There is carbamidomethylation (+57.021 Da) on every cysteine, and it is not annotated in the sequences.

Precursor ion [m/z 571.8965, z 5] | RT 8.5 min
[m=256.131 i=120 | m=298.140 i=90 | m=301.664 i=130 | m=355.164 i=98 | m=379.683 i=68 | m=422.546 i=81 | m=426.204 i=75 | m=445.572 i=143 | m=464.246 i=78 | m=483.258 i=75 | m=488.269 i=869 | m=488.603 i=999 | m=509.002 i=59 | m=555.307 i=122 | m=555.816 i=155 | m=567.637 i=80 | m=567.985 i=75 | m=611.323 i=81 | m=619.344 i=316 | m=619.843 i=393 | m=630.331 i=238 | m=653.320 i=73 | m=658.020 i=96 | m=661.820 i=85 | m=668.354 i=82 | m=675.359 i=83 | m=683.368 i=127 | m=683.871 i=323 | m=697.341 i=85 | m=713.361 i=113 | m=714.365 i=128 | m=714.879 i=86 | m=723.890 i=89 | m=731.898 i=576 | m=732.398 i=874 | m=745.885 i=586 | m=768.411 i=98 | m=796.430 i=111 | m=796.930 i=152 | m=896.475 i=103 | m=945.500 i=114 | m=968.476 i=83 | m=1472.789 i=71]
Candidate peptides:
- AEKQQQPGTPAEGAPQQEQAQRPPRK	90%
Modified residues: none | Theoretical neutral mass: 2854.4434 Da | Bonds covered: 7 of 25 | Taxon: Myxococcus xanthus | Observed mass: 2854.446 Da | Stretches of unproven order: A1-Q6, P7-T9, P10-G13, E18-K26
What each peak is: int. PGT = 256.131, int. PAE = 298.140, int. PAEG = 355.164, y12+++ = 488.269, y12+++ M+1 = 488.603, y9++ = 555.307, y10++ = 619.344, y10++ M+1 = 619.843, b13-NH3++ = 653.320, b13++ = 661.820, y11++ = 683.368, b14++ = 697.341, b6 = 713.361, y12++ = 731.898, y12++ M+1 = 732.398, b9 = 968.476

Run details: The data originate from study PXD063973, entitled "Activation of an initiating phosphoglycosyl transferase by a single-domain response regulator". Species of origin: Myxococcus xanthus DK 1622. The proteins had been digested by trypsin. The measurements used Orbitrap Exploris 480 as the mass spectrometer and HCD for fragmentation.